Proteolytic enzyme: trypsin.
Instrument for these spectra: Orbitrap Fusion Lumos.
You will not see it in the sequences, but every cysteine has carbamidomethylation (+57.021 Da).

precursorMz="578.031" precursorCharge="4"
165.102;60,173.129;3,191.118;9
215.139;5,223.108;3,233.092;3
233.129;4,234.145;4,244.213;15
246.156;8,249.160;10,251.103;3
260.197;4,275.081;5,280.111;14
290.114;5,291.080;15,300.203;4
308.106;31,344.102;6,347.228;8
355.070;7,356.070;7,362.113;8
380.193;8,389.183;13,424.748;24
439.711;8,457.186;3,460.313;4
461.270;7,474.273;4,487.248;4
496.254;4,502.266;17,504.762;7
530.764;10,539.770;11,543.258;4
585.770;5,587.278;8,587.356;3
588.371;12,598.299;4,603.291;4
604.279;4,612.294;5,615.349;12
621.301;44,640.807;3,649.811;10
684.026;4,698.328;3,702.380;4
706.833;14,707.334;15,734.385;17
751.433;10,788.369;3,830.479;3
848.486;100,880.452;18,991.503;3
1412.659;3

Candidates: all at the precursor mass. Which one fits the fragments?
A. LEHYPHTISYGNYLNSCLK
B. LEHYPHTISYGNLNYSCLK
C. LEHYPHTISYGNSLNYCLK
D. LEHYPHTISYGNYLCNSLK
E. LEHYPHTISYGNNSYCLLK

Answer: D, LEHYPHTISYGNYLCNSLK. b and y ions matched in the spectrum: 14 for A, 12 for B, 12 for C, 16 for D and 12 for E.

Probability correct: 99%
Marked peaks:
mz,ion
215.139,a2
260.197,y2
344.102,internal-CNS-H2O
347.228,y3
362.113,internal-CNS
380.193,b3
389.183,b6(2+)
439.711,b7(2+)
461.270,y4
487.248,b8-H2O(2+)
496.254,b8(2+)
530.764,b9-H2O(2+)
539.770,b9(2+)
543.258,b4
603.291,y5-H2O
604.279,y5-NH3
612.294,b10-H2O(2+)
621.301,y5
640.807,b11-H2O(2+)
649.811,b11(2+)
706.833,b12(2+)
707.334,b12(2+) isotope
734.385,y6
788.369,b13(2+)
991.503,b8
1412.659,b12
Probable second peptide in the scan: FCPYGAIISK/2 at m/z 578.30, with y2 234.145, b2 308.106, y4 460.313, y6 588.371, y7 751.433, y8 848.486